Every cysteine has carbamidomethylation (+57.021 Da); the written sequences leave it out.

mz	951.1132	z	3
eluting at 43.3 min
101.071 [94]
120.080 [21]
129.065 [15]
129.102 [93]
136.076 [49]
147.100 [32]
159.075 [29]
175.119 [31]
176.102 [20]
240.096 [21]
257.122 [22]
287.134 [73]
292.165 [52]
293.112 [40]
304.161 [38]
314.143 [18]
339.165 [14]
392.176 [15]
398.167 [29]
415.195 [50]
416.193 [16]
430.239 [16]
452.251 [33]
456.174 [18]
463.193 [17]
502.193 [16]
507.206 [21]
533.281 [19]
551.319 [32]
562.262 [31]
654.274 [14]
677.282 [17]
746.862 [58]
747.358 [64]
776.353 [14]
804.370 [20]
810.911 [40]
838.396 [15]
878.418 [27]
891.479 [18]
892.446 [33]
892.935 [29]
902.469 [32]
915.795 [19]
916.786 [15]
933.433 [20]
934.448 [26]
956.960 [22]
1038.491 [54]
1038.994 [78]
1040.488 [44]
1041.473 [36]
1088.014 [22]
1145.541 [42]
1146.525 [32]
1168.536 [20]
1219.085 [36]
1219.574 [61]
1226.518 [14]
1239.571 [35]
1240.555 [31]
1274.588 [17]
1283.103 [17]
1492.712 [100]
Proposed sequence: TGQQFDVYEYKPGVAQGGTYEWTAR
Confidence: 99%
PTMs: none | Molecular formula: C129H183N33O41 | Share of listed intensity explained: 62% | Bond coverage: 15 of 24 | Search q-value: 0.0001 | Residues whose order the peaks leave open: T1-G2, P12-V14, G17-E21, W22-A24
Assignments: 1492.712 y14; 101.071 Imm-Q; 1038.994 y18²⁺+i; 287.134 b3; 747.358 y14²⁺+i; 746.862 y14²⁺; 1038.491 y18²⁺; 292.165 internal YK; 415.195 b4; 136.076 Imm-Y; 1040.488 y9; 1145.541 y20²⁺; 810.911 y15²⁺; 293.112 internal YE; 1219.085 y21²⁺; 1239.571 y11; 892.446 y16²⁺; 562.262 b5; 175.119 y1; 159.075 b2; 398.167 b4-NH3; 956.960 y17²⁺; 1088.014 y19²⁺; 257.122 internal QQ; 507.206 internal DVYE; 120.080 Imm-F; 1168.536 y10; 533.281 y4; 314.143 internal GQQ; 456.174 internal YEY; 1283.103 y22²⁺; 677.282 b6; 1274.588 y22-NH3²⁺; 776.353 b7

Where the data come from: The sample was obtained from Arabidopsis thaliana. Cleaved with trypsin. Instrument = LTQ; fragmentation = HCD.